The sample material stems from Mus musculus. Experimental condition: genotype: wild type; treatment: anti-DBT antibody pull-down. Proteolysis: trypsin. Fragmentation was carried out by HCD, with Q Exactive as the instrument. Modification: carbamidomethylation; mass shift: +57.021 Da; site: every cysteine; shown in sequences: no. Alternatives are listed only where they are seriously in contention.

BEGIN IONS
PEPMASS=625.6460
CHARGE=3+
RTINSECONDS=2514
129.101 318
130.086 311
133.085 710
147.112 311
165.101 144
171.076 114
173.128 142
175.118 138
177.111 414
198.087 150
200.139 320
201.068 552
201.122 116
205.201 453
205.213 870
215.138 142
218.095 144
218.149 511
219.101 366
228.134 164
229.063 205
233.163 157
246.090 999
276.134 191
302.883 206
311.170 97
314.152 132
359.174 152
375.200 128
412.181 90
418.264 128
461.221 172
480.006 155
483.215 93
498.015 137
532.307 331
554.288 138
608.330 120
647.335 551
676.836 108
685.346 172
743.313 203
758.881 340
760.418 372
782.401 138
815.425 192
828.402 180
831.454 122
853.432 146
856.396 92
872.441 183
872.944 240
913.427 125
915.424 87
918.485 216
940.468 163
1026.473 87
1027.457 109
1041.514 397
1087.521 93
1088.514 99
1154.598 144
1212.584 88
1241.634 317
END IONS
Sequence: MNLFQSITSALDNSLAK with a sodium ion in place of a proton (+21.982 Da) (unlocalised)
Match probability: 90%
From protein: 2-oxoisovalerate dehydrogenase subunit beta, mitochondrial (Bckdhb, Q6P3A8)
Protein positions: 69-85
Species: Mus musculus
Precursor neutral mass: 1873.916 Da
Peak identities: 147.112 [y1], 218.149 [y2], 418.264 [y4], 532.307 [y5], 782.401 [y7], 853.432 [y8], 940.468 [y9], 1041.514 [y10], 1154.598 [y11], 1241.634 [y12], 685.346 [y13^2], 758.881 [y14^2], 815.425 [y15^2], 872.441 [y16^2], 246.090 [b2], 359.174 [b3], 129.101 [y1-H2O], 130.086 [y1-NH3], 200.139 [y2-H2O], 201.122 [y2-NH3], 676.836 [y13-NH3^2], 229.063 [b2-NH3], 218.095 [a2], 375.200 [internal NLF], 872.944 [y16^2 M+1]